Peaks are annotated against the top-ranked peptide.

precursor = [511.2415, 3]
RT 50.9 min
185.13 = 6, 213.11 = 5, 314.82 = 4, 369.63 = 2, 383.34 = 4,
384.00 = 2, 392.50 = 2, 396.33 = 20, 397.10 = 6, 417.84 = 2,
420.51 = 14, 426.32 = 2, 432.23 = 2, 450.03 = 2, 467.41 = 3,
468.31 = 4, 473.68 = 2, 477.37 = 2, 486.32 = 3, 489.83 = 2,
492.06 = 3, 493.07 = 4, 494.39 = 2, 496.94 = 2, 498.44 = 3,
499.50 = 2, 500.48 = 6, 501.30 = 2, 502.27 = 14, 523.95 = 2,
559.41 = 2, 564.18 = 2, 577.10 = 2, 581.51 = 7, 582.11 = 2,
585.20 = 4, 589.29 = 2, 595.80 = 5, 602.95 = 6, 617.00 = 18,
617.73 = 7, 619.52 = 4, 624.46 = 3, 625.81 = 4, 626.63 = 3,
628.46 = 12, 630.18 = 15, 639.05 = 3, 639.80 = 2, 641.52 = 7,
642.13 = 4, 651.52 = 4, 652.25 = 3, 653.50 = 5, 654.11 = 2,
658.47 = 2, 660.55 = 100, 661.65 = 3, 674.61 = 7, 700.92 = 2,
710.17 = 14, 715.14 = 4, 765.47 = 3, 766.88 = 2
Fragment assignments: {"185.13": "a2", "213.11": "b2", "396.33": "y9-18(3+)", "660.55": "y10(2+)", "710.17": "y11(2+)"}
Matches: {"LVDSK[+57.0215]NFDDYMK": 0.15, "LVDSKNFDDYM[+57.0215]K": 0.15, "something unlisted": 0.70}
Observed mass: 1530.703 Da

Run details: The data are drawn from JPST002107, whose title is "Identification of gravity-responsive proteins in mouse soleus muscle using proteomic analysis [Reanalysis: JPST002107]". The origin of the sample is Mus musculus. Soleus muscle proteins, apparently split into soluble and insoluble fractions, tryptic digestion, LC-MS/MS data-dependent acquisition on LTQ Orbitrap Elite; Mascot search against UniProt, 1% FDR; label-free quantification in Progenesis. Cleaved with trypsin. Instrument used: LTQ Orbitrap Elite. Fragments were measured at unit resolution, so match them within 0.5 m/z.